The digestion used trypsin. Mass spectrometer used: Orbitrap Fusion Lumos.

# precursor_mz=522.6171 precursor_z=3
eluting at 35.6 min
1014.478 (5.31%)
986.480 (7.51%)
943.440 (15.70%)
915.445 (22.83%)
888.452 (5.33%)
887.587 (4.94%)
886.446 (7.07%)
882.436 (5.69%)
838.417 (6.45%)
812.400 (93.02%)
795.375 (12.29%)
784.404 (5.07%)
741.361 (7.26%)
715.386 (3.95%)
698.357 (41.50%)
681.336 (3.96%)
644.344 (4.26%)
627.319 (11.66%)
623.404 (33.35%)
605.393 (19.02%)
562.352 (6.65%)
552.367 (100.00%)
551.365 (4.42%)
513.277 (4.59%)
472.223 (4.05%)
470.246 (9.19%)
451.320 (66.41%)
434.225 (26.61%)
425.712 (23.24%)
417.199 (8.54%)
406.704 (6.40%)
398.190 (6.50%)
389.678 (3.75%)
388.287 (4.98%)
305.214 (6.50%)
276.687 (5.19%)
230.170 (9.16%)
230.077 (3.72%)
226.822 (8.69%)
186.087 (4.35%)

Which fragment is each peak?
186.087 b(2), 230.077 DN internal, 276.687 y(2) 2+, 305.214 cleaved tag, 398.190 b(7)-NH3 2+, 406.704 b(7) 2+, 451.320 y(1), 470.246 b(4), 472.223 b(8) 2+, 513.277 QRLD internal, 552.367 y(2), 605.393 y(3)-H2O, 623.404 y(3), 681.336 b(6)-NH3, 698.357 b(6), 784.404 a(7), 795.375 b(7)-NH3, 812.400 b(7), 915.445 a(8), 943.440 b(8), 986.480 a(9), 1014.478 b(9)

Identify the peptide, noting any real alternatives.
ANQRLDNMATK(+304.21)
Confidence in the match: 99%